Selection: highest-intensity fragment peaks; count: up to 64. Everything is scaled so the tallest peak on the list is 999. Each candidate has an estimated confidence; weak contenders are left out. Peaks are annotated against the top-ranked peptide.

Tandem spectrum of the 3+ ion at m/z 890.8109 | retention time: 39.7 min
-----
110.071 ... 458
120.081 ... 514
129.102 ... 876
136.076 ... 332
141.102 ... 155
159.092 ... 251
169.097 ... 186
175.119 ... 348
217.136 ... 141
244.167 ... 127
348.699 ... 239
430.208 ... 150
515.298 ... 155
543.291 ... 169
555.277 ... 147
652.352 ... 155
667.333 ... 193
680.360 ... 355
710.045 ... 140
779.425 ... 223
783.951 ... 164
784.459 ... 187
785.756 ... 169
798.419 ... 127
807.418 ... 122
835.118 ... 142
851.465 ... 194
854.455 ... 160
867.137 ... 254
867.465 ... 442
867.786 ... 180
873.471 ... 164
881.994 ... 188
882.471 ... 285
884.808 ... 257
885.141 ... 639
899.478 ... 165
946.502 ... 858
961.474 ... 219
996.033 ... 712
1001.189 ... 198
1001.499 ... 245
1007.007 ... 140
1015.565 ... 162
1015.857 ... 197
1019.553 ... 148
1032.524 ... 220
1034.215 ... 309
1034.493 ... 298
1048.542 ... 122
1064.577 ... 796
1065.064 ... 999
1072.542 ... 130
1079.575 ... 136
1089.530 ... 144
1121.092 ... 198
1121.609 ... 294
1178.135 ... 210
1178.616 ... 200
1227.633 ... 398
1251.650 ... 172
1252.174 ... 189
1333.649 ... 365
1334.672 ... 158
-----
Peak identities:
946.502: y17++
1064.577: y19++
996.033: y18++
885.141: prec-NH3+++
120.081: imm F
110.071: imm H
680.360: b6
175.119: y1
884.808: prec-H2O+++
348.699: y5++
779.425: b7
1178.135: y21++
1121.092: y20++
169.097: b2
1251.650: y22++
543.291: b5
785.756: y21+++
854.455: y15++
141.102: a2
652.352: a6
515.298: a5
430.208: b4
Interpretation: APFNLHVLAQEAALAALEDREHVR (0.90)
Theoretical neutral mass: 2669.4038 Da; Error: +2.7 ppm; Bonds covered: 9 of 23; Protein: Histidinol-phosphate aminotransferase (hisC, B2UPR9); Protein's organism: Akkermansia muciniphila; Measured neutral mass: 2669.411 Da

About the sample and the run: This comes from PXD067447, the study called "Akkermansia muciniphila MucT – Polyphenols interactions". Biological source: Akkermansia muciniphila ATCC BAA-835. Conditions of this sample: strain: MucT (ATCC BAA-835); material: cells; medium: basal medium; treatment: vehicle control; time: 21 h. Digestion of the proteins employed trypsin. Spectra were acquired by HCD fragmentation; the instrument was Orbitrap Exploris 480.